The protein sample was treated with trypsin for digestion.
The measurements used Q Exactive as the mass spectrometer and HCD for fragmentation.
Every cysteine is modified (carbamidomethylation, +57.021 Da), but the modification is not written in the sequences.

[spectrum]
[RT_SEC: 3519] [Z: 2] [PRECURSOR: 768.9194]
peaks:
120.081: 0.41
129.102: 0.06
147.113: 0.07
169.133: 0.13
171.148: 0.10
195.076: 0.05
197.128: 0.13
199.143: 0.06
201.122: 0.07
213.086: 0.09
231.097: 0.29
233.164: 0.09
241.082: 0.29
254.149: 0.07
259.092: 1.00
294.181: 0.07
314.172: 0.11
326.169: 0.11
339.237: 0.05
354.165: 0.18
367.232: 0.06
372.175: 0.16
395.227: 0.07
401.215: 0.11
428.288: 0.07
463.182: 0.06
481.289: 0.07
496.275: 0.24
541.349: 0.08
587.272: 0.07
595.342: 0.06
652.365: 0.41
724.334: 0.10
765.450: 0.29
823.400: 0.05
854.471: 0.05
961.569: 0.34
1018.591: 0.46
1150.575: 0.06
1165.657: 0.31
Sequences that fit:
#1 EEIFGPVIGVTTFK - very high
Mods: none; Molecular formula: C73H113N15O21; Theoretical neutral mass: 1535.8235 Da; Matched intensity: 82%; Neutral mass: 1535.824 Da; Order not fixed by the main ion series: P6-V7
Ion assignments:
  147.113 y1 +K
  294.181 y2 +F
  395.227 y3 +T
  496.275 y4 +T
  595.342 y5 +V
  652.365 y6 +G
  765.450 y7 +I
  961.569 y9 +PV
  481.289 y9(2+)
  1018.591 y10 +G
  1165.657 y11 +F
  259.092 b2 +EE
  372.175 b3 +I
  129.102 y1-18
  241.082 b2-18
  354.165 b3-18
  231.097 a2
  169.133 internal PV-28
  197.128 internal PV
  201.122 internal VT
  254.149 internal GPV
  367.232 internal GPVI
  401.215 internal FGPV
  120.081 immonium F